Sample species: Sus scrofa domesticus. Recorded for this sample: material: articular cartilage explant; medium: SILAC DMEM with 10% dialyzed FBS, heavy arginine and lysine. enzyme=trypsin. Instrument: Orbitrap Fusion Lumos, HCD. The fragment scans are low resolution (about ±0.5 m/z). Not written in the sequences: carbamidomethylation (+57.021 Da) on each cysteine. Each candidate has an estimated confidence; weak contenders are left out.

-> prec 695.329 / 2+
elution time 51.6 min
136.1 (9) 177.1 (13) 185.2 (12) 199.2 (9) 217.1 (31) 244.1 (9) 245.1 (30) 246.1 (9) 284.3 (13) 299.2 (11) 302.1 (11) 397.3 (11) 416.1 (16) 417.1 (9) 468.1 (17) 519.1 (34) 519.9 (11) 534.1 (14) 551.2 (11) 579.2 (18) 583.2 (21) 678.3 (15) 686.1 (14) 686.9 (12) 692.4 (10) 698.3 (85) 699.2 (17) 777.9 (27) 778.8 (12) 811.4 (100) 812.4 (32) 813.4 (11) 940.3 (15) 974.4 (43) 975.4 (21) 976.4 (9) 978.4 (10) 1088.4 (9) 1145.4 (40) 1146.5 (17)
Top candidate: DEGNYLDDALVR[Label:13C(6)15N(4)] - very strong
Modified residues: a heavy SILAC label on R12
Elemental formula: C52[13C]6H90N12[15N]4O23
Monoisotopic mass: 1388.6447 Da
Explained intensity: 72%
Cleavages seen: 10 of 11
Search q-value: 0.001
Order taken from the database: D1-E2
Peak assignments: immonium Y = 136.1; y1 = 185.2; a2 = 217.1; b2 = 245.1; y2 = 284.3; b3 = 302.1; y3 = 397.3; b4 = 416.1; y4 = 468.1; a5 = 551.2; b5 = 579.2; y5 = 583.2; p-H2O++ = 686.1; b6 = 692.4; y6 = 698.3; y6 M+1 = 699.2; y7 = 811.4; y7 M+1 = 812.4; y8 = 974.4; y8 M+1 = 975.4; y9 or b10-H2O = 1088.4; y10 = 1145.4; y10 M+1 = 1146.5